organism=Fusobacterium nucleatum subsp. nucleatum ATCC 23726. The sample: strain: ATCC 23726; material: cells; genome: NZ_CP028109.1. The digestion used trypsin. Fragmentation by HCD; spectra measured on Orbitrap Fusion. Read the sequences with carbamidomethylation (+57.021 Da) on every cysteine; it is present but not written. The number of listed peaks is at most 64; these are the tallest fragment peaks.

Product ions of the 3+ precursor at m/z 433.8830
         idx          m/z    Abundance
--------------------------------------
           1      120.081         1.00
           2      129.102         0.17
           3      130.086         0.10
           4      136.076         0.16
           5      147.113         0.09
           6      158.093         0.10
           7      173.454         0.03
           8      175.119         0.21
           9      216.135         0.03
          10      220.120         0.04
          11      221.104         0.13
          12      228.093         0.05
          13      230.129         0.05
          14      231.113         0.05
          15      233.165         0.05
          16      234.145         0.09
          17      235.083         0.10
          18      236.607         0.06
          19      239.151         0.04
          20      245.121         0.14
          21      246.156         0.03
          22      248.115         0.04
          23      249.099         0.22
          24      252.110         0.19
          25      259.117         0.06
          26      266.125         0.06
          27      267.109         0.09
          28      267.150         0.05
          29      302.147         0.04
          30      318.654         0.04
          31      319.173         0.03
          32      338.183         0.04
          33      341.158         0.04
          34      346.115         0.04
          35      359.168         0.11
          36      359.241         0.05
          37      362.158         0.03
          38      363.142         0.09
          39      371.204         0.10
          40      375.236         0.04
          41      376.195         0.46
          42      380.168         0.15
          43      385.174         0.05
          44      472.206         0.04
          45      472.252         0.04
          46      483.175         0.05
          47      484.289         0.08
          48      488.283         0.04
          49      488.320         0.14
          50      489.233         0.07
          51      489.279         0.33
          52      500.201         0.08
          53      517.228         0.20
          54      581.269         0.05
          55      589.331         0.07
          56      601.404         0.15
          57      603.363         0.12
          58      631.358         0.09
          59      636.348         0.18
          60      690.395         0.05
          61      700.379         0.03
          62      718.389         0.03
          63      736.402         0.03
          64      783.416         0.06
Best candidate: NHQHFFIGGSR
P(correct): 99%
Modified residues: none | Molecular formula: C58H82N20O15 | Precursor mass error: +0.2 ppm | Bond coverage: 8 of 10 | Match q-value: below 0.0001 | Source protein: Fusobacterium outer membrane protein family (HMPREF0397_1154, D5RD69) | Location: 207-217 | Order not shown by the fragments: N1-H2, G9-S10
Annotated peaks:
m/z 120.081: imm F
m/z 158.093: y1-NH3
m/z 175.119: y1
m/z 235.083: b2-NH3
m/z 245.121: y2-NH3
m/z 252.110: b2
m/z 259.117: b4 2+
m/z 266.125: int. HQ
m/z 302.147: y3-NH3
m/z 319.173: y3
m/z 359.168: y4-NH3
m/z 362.158: b3-H2O
m/z 363.142: b3-NH3
m/z 376.195: y4
m/z 380.168: b3
m/z 472.252: y5-NH3
m/z 489.233: a4
m/z 489.279: y5
m/z 500.201: b4-NH3
m/z 517.228: b4
m/z 636.348: y6
m/z 783.416: y7